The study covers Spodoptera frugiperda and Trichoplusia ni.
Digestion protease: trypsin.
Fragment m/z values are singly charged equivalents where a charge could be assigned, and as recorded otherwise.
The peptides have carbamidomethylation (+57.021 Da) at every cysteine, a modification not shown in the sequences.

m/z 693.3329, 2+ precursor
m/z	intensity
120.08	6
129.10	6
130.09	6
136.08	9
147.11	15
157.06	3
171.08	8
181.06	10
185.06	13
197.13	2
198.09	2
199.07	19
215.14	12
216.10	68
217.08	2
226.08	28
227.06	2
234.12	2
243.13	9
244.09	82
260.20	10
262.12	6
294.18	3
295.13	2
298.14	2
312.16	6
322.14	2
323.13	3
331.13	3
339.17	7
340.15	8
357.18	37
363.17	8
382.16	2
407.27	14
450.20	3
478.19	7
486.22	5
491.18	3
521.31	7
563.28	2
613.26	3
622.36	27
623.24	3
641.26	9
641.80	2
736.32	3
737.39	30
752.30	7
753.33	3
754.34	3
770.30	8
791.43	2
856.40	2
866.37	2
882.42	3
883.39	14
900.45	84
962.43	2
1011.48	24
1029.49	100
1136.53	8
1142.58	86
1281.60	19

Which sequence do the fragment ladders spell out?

The precursor's neutral mass is 1384.651 Da, given m/z 693.3329 and charge 2+.

The y ions, taken from the C-terminus, build up from water plus a proton (19.018):
y1 147.11: +128.09 = K
y2 260.20: +113.09 = L/I
y3 407.27: +147.07 = F
y4 521.31: +114.04 = N
y5 622.36: +101.05 = T
y6 737.39: +115.03 = D
y7 900.45: +163.06 = Y
y8 1029.49: +129.04 = E
y9 1142.58: +113.09 = L/I
Subtracting the last y ion from MH+: 243.08 = a gap that may be D + Q, or E + N (this step gives no order)

b ladder, read from the N-terminal end, beginning with a proton (1.007):
b2 244.09: +243.08 = a gap that may be D + Q, or E + N, or G + W (this step gives no order)
b3 357.18: +113.09 = L/I
b4 486.22: +129.04 = E

What the steps support is [gap 243.08]LEYDTNFLK; they leave the rest open. I and L are not distinguished.

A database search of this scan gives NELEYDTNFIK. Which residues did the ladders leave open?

- NE: calculated 243.086, observed 243.08
Its calculated mass is 1384.651 Da, and the precursor gives 1384.651.

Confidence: 99%
Labelled peaks:
147.11,y1
260.20,y2
407.27,y3
521.31,y4
622.36,y5
737.39,y6
900.45,y7
1029.49,y8
1142.58,y9
244.09,b2
357.18,b3
486.22,b4
129.10,y1-H2O
130.09,y1-NH3
1011.48,y8-H2O
563.28,y9-NH3++
226.08,b2-H2O
227.06,b2-NH3
339.17,b3-H2O
340.15,b3-NH3
216.10,a2
199.07,int. DT-H2O
215.14,int. EL-CO
217.08,int. DT
234.12,int. NF-CO
243.13,int. EL
262.12,int. NF
363.17,int. TNF
478.19,int. DTNF
120.08,imm F
136.08,imm Y